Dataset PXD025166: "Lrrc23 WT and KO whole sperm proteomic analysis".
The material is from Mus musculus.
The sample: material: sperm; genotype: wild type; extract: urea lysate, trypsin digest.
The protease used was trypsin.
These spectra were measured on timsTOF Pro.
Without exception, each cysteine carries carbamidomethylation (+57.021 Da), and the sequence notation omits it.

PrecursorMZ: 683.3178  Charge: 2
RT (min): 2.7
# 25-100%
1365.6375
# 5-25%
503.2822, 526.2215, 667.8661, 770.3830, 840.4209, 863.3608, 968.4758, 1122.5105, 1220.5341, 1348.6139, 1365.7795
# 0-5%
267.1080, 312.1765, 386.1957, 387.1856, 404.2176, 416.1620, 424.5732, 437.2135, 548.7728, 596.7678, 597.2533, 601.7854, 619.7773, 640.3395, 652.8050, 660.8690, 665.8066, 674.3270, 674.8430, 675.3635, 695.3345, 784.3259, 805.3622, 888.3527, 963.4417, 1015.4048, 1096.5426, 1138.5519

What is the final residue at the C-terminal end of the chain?
That is lysine (K).

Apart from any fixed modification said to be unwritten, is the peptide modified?
No reportable modification.

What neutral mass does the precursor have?
The expression (m/z − 1.00728) × 2 evaluates to 1364.621 Da.

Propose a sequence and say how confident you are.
{"PGDQQAEHVQEK": "secure, 99%"}

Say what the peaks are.
387.1856 -> y3-17; 404.2176 -> y3; 437.2135 -> int(AEHV); 503.2822 -> y4; 526.2215 -> b5; 548.7728 -> y9(2+); 597.2533 -> b6; 640.3395 -> y5; 674.3270 -> parent-18(2+); 840.4209 -> y7; 863.3608 -> b8; 968.4758 -> y8; 1096.5426 -> y9; 1365.6375 -> parent

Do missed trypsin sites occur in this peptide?
Count: 0.

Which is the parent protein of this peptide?
HDGF like 1 (Hdgfl1, Q2VPR5), residues 167 to 178.

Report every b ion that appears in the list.
b5, b6 and b8.

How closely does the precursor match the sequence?
By calculation the m/z is 683.3233, which means an error of -8.1 ppm.